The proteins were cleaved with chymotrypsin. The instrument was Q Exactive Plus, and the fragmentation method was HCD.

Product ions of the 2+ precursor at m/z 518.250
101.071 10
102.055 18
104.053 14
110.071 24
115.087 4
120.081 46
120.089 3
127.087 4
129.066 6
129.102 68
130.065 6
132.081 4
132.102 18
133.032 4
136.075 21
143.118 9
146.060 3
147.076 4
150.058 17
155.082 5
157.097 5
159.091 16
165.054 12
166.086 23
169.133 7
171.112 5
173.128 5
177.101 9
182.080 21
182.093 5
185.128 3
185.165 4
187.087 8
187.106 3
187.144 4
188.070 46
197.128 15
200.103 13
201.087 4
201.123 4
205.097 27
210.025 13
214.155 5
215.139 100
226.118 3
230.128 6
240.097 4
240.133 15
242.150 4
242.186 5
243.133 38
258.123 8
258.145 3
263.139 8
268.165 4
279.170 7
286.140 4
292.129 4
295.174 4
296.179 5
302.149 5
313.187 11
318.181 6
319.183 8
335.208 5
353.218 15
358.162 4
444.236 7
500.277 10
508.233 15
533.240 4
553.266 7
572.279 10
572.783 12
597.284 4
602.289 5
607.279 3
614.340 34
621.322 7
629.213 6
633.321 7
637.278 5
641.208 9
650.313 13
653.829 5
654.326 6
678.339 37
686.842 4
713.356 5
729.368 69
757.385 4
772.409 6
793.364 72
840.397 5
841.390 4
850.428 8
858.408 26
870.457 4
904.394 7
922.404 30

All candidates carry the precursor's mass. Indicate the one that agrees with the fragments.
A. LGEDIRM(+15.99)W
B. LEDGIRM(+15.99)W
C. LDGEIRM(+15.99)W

(B)

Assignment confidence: almost certain
Ion assignments: immonium E = 102.055, immonium M = 104.053, immonium W = 159.091, y1-H2O = 187.087, y1 = 205.097, a2 = 215.139, b2 = 243.133, int. DGI = 286.140, b3 = 358.162, y3-CH4SO = 444.236, y3 = 508.233, y5-CH4SO = 614.340, y4 = 621.322, y5 = 678.339, y6-CH4SO = 729.368, y6 = 793.364, y7-CH4SO = 858.408, y7-H2O = 904.394, y7 = 922.404